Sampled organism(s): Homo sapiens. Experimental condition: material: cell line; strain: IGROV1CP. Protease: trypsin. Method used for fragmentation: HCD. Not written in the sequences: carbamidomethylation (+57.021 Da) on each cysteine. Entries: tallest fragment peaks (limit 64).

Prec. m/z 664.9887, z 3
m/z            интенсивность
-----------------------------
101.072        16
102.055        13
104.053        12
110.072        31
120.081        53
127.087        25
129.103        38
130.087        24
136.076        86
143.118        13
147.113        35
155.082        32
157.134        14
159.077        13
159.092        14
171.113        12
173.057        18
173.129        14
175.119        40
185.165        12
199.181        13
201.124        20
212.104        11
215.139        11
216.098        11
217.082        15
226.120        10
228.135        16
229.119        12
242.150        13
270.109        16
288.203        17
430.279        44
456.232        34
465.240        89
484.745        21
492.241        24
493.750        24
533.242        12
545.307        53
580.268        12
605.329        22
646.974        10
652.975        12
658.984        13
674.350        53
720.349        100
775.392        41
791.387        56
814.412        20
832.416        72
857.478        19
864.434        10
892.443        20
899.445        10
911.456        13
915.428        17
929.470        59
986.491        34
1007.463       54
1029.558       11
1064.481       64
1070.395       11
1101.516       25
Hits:
1. RFGMLDATDGPGTEDAALR: 0.99
Modified residues: none | Formula: C83H133N25O30S | Explained intensity: 71% | Species: Homo sapiens | Order not shown by the fragments: R1-M4
Peak annotations:
m/z 720.35: b6
m/z 465.24: y9++
m/z 832.42: y8
m/z 1064.48: b10
m/z 929.47: y9
m/z 791.39: b7
m/z 1007.46: b9
m/z 674.35: y6
m/z 545.31: y5
m/z 120.08: immonium F
m/z 430.28: y4
m/z 775.39: y7
m/z 175.12: y1
m/z 986.49: y10
m/z 456.23: y9-H2O++
m/z 155.08: int(GP)
m/z 127.09: int(GP-CO)
m/z 1101.52: y11
m/z 492.24: b4
m/z 493.75: y10++
m/z 605.33: b5
m/z 484.75: y10-H2O++
m/z 814.41: y8-H2O
m/z 201.12: int(LD-CO)
m/z 892.44: b8
m/z 173.06: int(DG)
m/z 288.20: y2
m/z 270.11: int(DGP)
m/z 217.08: int(TD)
m/z 159.08: int(GT)
m/z 102.06: immonium E
m/z 911.46: y9-H2O
m/z 658.98: parent-H2O+++
m/z 229.12: int(LD)
m/z 104.05: immonium M
m/z 212.10: int(GPG)